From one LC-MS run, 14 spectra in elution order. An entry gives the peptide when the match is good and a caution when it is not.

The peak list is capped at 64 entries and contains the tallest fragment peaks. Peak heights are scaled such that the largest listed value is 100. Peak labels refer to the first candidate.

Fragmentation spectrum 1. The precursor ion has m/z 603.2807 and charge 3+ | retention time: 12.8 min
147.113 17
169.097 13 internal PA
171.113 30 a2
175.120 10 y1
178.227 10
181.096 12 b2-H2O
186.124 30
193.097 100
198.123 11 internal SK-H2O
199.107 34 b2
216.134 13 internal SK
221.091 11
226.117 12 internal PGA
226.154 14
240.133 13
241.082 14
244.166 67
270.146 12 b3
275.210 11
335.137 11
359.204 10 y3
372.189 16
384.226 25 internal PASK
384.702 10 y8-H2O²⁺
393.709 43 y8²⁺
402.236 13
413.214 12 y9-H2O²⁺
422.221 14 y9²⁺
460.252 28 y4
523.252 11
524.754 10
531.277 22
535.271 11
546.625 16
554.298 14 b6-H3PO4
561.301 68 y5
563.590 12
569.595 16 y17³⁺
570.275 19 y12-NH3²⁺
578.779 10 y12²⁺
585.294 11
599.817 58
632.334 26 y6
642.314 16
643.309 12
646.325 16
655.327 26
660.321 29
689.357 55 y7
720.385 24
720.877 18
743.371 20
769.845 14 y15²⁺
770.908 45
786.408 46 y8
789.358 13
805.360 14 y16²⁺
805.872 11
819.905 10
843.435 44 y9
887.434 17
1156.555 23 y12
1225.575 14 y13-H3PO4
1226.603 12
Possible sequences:
  TPASKS[+79.9663]PSEGPGATTSPR (prob. 95%)
  TPAS[+79.9663]KSPSEGPGATTSPR (prob. 5%)
Localization is not certain.
PTMs: phosphorylation on S6 | Molecular formula: C71H119N22O31P | Mass error: +3.0 ppm | From protein: Adenomatous polyposis coli protein (Apc, Q61315)

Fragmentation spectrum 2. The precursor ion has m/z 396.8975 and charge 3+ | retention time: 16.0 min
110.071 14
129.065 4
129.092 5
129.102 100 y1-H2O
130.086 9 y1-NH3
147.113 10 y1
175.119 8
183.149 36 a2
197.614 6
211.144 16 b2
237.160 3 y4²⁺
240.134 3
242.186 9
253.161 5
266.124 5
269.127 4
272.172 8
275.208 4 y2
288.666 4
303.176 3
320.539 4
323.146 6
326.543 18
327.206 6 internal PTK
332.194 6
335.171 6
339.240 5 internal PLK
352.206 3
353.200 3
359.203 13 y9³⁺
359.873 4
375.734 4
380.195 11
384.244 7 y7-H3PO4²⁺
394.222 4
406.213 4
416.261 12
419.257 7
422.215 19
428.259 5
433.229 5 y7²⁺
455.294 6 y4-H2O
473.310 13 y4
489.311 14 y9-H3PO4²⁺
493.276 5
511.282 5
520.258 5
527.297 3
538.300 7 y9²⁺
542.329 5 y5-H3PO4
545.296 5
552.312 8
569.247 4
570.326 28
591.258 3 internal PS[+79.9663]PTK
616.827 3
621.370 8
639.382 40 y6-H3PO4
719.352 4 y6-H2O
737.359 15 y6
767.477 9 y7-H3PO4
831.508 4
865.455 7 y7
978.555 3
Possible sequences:
  IPLKPS[+79.9663]PTKK (prob. 99%)
PTMs: phosphorylation on S6 | Molecular formula: C52H94N13O16P | Mass error: +2.3 ppm | From protein: Phosphatidylinositol 4-phosphate 5-kinase type-1 alpha (Pip5k1a, P70182)

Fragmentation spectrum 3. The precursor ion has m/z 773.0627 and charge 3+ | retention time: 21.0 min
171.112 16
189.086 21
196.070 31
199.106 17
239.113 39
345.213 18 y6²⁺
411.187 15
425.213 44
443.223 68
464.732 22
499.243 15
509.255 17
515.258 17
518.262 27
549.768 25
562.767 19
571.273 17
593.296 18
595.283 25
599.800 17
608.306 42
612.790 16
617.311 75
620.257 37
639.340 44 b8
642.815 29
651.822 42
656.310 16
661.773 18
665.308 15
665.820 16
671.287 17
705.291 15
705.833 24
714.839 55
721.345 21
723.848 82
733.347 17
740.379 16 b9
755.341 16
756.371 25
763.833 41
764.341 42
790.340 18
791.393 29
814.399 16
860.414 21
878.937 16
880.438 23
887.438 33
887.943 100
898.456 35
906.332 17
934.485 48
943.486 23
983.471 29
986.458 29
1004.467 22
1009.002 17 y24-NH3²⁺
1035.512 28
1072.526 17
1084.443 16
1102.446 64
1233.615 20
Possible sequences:
  [+42.0106]-AVAAAAAATAMSAAGGGGASAARSISR (prob. 55%)
  ATESWSERGQGILRLNDTAGR (prob. 10%)
  another sequence or form (prob. 35%)
More than one sequence is compatible with the scan.

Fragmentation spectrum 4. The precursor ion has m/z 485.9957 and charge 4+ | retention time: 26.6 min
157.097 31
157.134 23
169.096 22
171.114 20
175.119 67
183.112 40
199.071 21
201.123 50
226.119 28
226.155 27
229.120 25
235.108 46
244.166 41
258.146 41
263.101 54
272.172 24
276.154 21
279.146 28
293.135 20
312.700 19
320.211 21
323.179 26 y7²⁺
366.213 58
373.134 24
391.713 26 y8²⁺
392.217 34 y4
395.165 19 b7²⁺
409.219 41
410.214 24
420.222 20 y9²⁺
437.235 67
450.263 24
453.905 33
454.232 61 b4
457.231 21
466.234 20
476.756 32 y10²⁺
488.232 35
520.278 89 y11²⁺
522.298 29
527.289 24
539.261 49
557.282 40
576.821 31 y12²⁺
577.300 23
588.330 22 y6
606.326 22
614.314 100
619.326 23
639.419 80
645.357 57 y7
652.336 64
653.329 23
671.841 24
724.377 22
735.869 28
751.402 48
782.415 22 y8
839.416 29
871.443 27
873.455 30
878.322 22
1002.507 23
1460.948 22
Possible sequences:
  KTHSS[+79.9663]PALSLGHGPVTGSK (prob. 90%)
  KTHS[+79.9663]SPALSLGHGPVTGSK (prob. 5%)
Localization is not certain.
PTMs: phosphorylation on S5 | Molecular formula: C80H134N25O29P | Mass error: +1.0 ppm | From protein: PH and SEC7 domain-containing protein 2 (Psd2, Q6P1I6)

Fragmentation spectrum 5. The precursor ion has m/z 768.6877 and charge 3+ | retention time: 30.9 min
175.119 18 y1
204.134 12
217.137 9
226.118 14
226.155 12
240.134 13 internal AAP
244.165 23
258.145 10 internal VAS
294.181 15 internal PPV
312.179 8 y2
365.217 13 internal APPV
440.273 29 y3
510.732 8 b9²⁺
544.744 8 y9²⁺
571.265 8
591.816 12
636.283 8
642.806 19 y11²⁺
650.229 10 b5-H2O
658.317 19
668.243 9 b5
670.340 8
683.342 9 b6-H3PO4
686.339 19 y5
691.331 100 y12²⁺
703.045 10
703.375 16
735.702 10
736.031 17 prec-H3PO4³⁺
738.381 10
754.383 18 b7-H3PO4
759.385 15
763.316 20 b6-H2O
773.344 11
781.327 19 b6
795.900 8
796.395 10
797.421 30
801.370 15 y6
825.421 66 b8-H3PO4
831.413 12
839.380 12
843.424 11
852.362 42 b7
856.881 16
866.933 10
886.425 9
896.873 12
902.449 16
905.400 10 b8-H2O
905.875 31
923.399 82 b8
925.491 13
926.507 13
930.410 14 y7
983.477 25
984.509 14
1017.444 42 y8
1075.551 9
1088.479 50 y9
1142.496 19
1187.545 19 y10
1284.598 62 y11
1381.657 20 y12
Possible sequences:
  RQS[+79.9663]ESIAAPPVASEDMDKHR (prob. 95%)
  RQSES[+79.9663]IAAPPVASEDMDKHR (prob. 5%)
Localization is not certain.
PTMs: phosphorylation on S3 | Molecular formula: C91H151N30O36PS | Mass error: +2.0 ppm | From protein: DmX-like protein 2 (Dmxl2, Q8BPN8)

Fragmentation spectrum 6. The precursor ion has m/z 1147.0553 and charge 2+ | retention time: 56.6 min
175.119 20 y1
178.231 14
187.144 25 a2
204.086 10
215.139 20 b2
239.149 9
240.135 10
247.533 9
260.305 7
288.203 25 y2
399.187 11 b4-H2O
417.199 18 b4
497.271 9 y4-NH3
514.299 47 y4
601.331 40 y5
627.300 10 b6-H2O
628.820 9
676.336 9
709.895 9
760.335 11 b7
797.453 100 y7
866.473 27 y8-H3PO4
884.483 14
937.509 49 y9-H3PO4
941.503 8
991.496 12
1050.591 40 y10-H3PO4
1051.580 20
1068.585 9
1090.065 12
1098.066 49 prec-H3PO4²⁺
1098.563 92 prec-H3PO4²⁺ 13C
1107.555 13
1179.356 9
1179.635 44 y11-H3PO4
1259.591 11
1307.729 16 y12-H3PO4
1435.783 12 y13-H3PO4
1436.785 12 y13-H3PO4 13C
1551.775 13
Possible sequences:
  TLSDVEDQKELAS[+79.9663]PVSPELR (prob. 99%)
PTMs: phosphorylation on S13 | Molecular formula: C94H158N25O39P | Mass error: +3.2 ppm | From protein: E3 ubiquitin-protein ligase UBR4 (Ubr4, A2AN08)

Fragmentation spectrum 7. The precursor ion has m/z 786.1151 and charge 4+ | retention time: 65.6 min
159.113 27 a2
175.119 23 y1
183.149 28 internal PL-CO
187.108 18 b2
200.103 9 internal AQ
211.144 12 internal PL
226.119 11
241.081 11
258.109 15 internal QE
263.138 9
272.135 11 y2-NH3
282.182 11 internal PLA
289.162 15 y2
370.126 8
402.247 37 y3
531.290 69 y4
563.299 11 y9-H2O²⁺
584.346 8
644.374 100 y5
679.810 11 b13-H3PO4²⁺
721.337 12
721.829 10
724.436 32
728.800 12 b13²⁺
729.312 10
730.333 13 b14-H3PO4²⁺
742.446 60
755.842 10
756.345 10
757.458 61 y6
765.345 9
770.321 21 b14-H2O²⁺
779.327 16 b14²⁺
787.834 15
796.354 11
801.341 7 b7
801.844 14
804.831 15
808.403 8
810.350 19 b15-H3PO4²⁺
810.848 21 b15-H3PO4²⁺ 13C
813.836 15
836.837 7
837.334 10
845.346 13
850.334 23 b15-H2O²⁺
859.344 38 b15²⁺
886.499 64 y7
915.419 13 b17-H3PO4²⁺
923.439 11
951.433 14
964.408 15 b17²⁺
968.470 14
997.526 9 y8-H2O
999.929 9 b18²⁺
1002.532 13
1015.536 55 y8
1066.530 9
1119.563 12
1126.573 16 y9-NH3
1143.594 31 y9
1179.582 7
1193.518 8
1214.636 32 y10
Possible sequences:
  SVVNS[+79.9663]PHHSTQSDTC[+57.0215]PLAQEEILEINR (prob. 75%)
  SVVNSPHHS[+79.9663]TQSDTC[+57.0215]PLAQEEILEINR (prob. 10%)
  SVVNSPHHST[+79.9663]QSDTC[+57.0215]PLAQEEILEINR (prob. 5%)
  SVVNSPHHSTQS[+79.9663]DTC[+57.0215]PLAQEEILEINR (prob. 5%)
Localization is not certain.
From protein: Voltage-gated potassium channel KCNC1 (Kcnc1, P15388)

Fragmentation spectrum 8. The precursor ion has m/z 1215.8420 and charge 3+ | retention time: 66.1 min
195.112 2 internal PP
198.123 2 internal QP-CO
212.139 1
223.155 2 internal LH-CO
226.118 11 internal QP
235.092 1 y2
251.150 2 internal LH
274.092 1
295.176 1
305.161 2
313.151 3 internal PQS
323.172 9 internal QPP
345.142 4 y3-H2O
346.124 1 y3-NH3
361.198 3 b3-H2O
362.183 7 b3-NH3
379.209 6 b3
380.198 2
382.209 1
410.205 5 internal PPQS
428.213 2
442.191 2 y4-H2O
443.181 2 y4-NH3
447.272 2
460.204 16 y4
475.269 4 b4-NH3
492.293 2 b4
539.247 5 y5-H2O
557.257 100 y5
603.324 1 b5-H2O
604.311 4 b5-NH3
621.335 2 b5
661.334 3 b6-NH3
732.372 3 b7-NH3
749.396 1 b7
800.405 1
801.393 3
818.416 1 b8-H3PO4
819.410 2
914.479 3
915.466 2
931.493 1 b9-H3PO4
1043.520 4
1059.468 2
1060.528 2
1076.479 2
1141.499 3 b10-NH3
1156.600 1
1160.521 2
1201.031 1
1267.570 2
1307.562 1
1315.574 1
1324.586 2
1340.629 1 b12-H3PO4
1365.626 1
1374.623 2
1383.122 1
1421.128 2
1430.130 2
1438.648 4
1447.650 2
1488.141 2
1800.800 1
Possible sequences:
  QLHIEGAS[+79.9663]LELS[+79.9663]DDDTESKTSDVNDTQPPQSE (prob. 30%)
  QLHIEGAS[+79.9663]LELSDDDTESKTS[+79.9663]DVNDTQPPQSE (prob. 15%)
  QLHIEGAS[+79.9663]LELSDDDTES[+79.9663]KTSDVNDTQPPQSE (prob. 10%)
  QLHIEGAS[+79.9663]LELSDDDTESKT[+79.9663]SDVNDTQPPQSE (prob. 5%)
  another sequence or form (prob. 40%)
Localization is not certain.

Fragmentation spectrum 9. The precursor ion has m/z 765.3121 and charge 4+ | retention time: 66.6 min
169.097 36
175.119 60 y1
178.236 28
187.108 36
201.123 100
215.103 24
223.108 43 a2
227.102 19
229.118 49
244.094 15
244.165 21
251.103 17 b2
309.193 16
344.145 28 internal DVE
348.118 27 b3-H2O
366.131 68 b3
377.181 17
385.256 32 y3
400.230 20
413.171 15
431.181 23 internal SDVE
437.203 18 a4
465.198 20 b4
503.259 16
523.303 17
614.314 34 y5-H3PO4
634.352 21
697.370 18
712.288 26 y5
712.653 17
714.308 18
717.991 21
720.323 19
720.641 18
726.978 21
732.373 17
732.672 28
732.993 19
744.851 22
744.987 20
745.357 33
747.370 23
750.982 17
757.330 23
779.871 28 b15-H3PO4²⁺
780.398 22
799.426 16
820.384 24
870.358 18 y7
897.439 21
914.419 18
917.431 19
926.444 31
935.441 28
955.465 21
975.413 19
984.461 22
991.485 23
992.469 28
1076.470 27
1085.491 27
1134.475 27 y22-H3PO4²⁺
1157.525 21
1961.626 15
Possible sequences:
  YSDVEVPAS[+79.9663]VTGHSFASDGDSGTC[+57.0215]S[+79.9663]PLR (prob. 25%)
  YSDVEVPASVTGHSFASDGDS[+79.9663]GTC[+57.0215]S[+79.9663]PLR (prob. 20%)
  YSDVEVPASVTGHSFAS[+79.9663]DGDSGTC[+57.0215]S[+79.9663]PLR (prob. 15%)
  YSDVEVPASVT[+79.9663]GHSFASDGDSGTC[+57.0215]S[+79.9663]PLR (prob. 10%)
  another sequence or form (prob. 30%)
Localization is not certain.

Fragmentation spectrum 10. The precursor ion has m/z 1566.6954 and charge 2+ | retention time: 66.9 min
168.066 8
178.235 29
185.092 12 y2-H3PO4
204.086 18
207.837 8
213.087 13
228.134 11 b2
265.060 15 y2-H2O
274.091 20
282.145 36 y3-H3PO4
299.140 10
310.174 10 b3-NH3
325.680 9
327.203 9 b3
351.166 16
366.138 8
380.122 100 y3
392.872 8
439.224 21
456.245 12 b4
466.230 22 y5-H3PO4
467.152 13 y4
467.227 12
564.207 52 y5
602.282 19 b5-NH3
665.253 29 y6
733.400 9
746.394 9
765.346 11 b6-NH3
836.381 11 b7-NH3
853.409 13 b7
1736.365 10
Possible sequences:
  QVVEYYASQGIS[+79.9663]PGAPRPSTPAMTPSPS[+79.9663]P (prob. 35%)
  QVVEYYASQGISPGAPRPST[+79.9663]PAMTPSPS[+79.9663]P (prob. 25%)
  QVVEYYAS[+79.9663]QGISPGAPRPSTPAMTPSPS[+79.9663]P (prob. 15%)
  QVVEYYASQGISPGAPRPS[+79.9663]TPAMTPSPS[+79.9663]P (prob. 10%)
Localization is not certain.
From protein: Copine-6 (Cpne6, Q9Z140)

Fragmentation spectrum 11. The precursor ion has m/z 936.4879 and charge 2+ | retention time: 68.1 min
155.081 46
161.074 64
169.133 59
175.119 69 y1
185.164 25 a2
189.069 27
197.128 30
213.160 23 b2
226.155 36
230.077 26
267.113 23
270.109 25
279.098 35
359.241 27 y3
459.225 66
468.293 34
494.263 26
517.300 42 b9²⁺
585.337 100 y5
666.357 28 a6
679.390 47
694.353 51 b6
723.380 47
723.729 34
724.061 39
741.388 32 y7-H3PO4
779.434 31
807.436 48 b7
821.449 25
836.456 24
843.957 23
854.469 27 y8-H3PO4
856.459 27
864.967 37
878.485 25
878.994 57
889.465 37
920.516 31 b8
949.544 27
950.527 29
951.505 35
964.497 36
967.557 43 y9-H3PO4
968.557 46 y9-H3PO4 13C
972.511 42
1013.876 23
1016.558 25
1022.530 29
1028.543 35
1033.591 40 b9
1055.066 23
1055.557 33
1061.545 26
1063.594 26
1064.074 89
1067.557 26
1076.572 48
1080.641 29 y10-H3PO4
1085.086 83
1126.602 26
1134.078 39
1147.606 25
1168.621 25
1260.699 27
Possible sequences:
  LVSQEHLLLSS[+79.9663]PEALR (prob. 90%)
  LVSQEHLLLS[+79.9663]SPEALR (prob. 10%)
Localization is not certain.
PTMs: phosphorylation on S11 | Molecular formula: C79H135N22O28P | Mass error: +3.1 ppm | From protein: Protein shisa-7 (Shisa7, Q8C3Q5)

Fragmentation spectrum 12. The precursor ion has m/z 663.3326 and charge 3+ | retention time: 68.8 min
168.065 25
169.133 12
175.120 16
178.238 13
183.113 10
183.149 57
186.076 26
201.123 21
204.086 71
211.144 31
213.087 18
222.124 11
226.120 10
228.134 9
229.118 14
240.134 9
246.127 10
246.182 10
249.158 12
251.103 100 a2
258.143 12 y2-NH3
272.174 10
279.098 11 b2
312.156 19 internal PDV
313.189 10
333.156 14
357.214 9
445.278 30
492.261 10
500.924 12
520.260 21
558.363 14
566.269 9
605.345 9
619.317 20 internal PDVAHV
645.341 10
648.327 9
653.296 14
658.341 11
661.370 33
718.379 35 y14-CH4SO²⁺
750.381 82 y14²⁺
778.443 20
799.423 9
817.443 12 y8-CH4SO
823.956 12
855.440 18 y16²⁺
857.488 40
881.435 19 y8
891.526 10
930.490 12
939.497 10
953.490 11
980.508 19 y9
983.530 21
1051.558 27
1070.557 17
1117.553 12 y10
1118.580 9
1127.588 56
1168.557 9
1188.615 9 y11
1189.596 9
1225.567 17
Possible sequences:
  DYPLPDVAHVTM[+15.9949]LSASQK (prob. 90%)
PTMs: oxidation on M12 | Molecular formula: C87H138N22O29S | Mass error: +2.0 ppm | From protein: Cytochrome c oxidase subunit 4 isoform 1, mitochondrial (Cox4i1, P19783)

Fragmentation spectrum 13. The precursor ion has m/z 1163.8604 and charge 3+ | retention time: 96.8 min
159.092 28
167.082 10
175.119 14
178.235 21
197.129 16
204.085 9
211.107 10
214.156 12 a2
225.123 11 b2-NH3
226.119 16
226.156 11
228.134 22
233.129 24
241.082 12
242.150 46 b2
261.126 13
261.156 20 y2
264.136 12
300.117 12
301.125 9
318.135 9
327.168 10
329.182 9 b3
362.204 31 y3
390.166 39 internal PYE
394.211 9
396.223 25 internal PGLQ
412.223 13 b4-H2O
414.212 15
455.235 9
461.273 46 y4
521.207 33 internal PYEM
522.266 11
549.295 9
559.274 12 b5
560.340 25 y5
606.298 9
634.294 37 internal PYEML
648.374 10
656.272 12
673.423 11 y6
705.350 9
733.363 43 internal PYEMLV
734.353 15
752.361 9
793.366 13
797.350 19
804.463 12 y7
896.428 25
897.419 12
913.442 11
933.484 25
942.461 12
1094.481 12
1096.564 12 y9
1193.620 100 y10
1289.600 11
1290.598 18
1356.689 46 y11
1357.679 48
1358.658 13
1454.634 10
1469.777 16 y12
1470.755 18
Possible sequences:
  LQSTEFS[+79.9663]PSGSEAGS[+79.9663]PGLQIYPYEMLVVTNK (prob. 30%)
  LQSTEFSPS[+79.9663]GSEAGS[+79.9663]PGLQIYPYEMLVVTNK (prob. 25%)
  LQSTEFSPSGS[+79.9663]EAGS[+79.9663]PGLQIYPYEMLVVTNK (prob. 20%)
  another sequence or form (prob. 25%)
Localization is not certain.

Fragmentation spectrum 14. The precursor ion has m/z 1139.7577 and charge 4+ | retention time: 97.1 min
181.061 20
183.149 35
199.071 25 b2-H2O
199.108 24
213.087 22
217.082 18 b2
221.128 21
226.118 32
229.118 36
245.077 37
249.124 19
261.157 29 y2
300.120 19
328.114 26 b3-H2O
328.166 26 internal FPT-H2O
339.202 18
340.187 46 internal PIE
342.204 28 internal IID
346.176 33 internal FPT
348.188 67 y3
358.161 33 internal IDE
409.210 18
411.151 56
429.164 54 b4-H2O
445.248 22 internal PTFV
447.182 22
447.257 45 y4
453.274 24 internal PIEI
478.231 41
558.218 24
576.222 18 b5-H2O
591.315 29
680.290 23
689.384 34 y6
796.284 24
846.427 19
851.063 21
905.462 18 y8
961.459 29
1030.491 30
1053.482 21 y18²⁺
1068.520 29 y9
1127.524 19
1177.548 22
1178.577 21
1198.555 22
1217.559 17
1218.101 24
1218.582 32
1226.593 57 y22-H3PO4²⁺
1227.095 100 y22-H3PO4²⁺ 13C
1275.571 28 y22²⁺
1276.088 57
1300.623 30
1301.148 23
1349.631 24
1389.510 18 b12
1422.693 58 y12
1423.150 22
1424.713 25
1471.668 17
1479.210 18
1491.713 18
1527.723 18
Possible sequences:
  ESETFSDSS[+79.9663]PIEIIDEFPTFVSAKDDS[+79.9663]PKEYTDLEVSNK (prob. 55%)
  ESETFSDS[+79.9663]SPIEIIDEFPTFVSAKDDS[+79.9663]PKEYTDLEVSNK (prob. 10%)
  ESETFSDSS[+79.9663]PIEIIDEFPTFVS[+79.9663]AKDDSPKEYTDLEVSNK (prob. 10%)
  another sequence or form (prob. 25%)
Localization is not certain.

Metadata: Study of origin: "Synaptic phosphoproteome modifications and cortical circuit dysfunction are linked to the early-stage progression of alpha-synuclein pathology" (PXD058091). Sample organism: Mus musculus. Mice were injected in the cortex or striatum with mouse alpha-synuclein preformed fibrils (PFFs) or monomeric alpha-synuclein as control to model early synucleinopathy. Phosphoproteomics of sensorimotor cortex homogenates 3 months post-injection compares PFF- versus monomer-injected animals for each injection site. Experimental condition: strain: C57; material: sensorimotor cortex homogenate; treatment: alpha-synuclein preformed fibrils; time: 3 months post-injection; extract: phosphopeptide enrichment (PolyMAC). Protease: trypsin. Tandem mass spectra were obtained on Orbitrap Fusion Lumos by means of HCD fragmentation.